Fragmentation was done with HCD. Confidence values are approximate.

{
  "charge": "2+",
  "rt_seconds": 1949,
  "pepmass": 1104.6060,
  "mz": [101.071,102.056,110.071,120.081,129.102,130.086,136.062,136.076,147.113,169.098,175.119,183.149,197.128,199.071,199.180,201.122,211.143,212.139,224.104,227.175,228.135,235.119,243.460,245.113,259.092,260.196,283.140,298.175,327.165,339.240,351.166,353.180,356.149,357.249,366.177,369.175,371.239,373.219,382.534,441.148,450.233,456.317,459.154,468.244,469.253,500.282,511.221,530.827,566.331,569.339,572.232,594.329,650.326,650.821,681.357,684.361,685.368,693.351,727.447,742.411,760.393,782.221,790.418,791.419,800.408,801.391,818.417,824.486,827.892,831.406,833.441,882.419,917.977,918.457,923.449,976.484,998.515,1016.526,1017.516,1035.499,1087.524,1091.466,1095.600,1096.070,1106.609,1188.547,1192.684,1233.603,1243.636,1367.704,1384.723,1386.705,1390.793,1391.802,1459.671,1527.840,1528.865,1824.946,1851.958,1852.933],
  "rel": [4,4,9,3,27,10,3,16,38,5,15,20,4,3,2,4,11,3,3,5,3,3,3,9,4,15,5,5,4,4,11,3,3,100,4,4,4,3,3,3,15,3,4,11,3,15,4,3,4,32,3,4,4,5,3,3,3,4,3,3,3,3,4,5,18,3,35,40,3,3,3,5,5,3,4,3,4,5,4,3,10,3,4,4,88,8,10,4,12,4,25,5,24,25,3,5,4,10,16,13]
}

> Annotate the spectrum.
Imm-H (110.071), y1-H2O (129.102), y1-NH3 (130.086), y1 (147.113), b2 (169.098), int PL-CO (183.149), int VP (197.128), int LS (201.122), int PL (211.143), a3 (212.139), int HP (235.119), y2 (260.196), int PLS (298.175), b4 (327.165), y3-H2O (339.240), int SAPP (353.180), y3 (357.249), b5-H2O (366.177), int PPSS (369.175), y4 (456.317), int PPSSV (468.244), a7 (566.331), b7 (594.329), b8 (681.357), a9 (790.418), b9-H2O (800.408), b9 (818.417), y8 (824.486), b18(2+) (833.441), b11-H2O (998.515), b11 (1016.526), parent-H2O(2+) (1095.600), y12 (1192.684), b15 (1384.723), y14 (1390.793), y14 iso1 (1391.802), y15 (1527.840), b20 (1851.958)

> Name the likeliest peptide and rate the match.
PAASGPLSHPTPLSAPPSSVPLK - high, 99%

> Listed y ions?
y1, y2, y3, y4, y8, y12, y14 and y15.